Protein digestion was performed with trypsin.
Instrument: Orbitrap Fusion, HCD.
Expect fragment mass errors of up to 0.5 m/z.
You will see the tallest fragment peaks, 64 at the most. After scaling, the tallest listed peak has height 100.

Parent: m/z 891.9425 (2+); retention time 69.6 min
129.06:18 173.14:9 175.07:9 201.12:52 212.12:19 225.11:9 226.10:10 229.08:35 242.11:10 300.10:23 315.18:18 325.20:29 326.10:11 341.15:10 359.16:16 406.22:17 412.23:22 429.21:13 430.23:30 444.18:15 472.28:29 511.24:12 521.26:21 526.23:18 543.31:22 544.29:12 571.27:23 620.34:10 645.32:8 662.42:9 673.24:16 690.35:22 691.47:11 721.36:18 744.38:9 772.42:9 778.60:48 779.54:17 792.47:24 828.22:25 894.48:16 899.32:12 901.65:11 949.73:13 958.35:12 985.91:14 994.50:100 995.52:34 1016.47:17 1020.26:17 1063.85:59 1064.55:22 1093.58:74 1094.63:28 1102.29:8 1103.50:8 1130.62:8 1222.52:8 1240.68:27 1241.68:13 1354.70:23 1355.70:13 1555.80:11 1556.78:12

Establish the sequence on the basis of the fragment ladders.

Neutral precursor mass: 1781.870 Da, from m/z 891.9425 at charge 2+.

y ladder as read from the C-terminus, with water plus a proton (19.018) as the base:
y(n) 406.22: +387.20 = residues not identified by this step
y(n) 521.26: +115.04 = D
y(n) 620.34: +99.08 = V
y(n) 721.36: +101.02 = T
y(n) 792.47: +71.11 = A
y(n) 994.50: +202.03 = maybe A + M, or C + V, or D + S, or T + T; order not shown
y(n) 1093.58: +99.08 = V
y(n) 1240.68: +147.10 = F
y(n) 1354.70: +114.02 = N
How far from the last y ion to MH+? 428.18 = residues not identified by this step

b series, N-terminal end first, starting from the mass of a proton (1.007):
b2 229.08: +228.07 = maybe D + L/I, or E + V, or M + P, or N + N; order not shown
b3 300.10: +71.02 = A
b4 429.21: +129.11 = E
b5 543.31: +114.10 = N
b6 690.35: +147.04 = F

Combined: [228.07]AENFV[202.03]ATVD[387.20]. These steps give only the mass of each gap.

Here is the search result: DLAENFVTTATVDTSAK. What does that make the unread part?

228.07: DL, 228.111 by calculation
202.03: TT, 202.095 by calculation
387.20: TSAK, 387.212 by calculation
The peptide's calculated mass is 1781.868 Da.

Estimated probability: 0.99
Annotated peaks: y1-H2O = 129.06 | a2 = 201.12 | b2 = 229.08 | b3 = 300.10 | y4 = 406.22 | b4 = 429.21 | y5 = 521.26 | b5-NH3 = 526.23 | b5 = 543.31 | y6 = 620.34 | a6 = 662.42 | b6-NH3 = 673.24 | b6 = 690.35 | b6+i = 691.47 | y7 = 721.36 | b7-NH3 = 772.42 | y8 = 792.47 | y10 = 994.50 | y10+i = 995.52 | y11 = 1093.58 | y11+i = 1094.63 | y12 = 1240.68 | y12+i = 1241.68 | y13 = 1354.70 | y13+i = 1355.70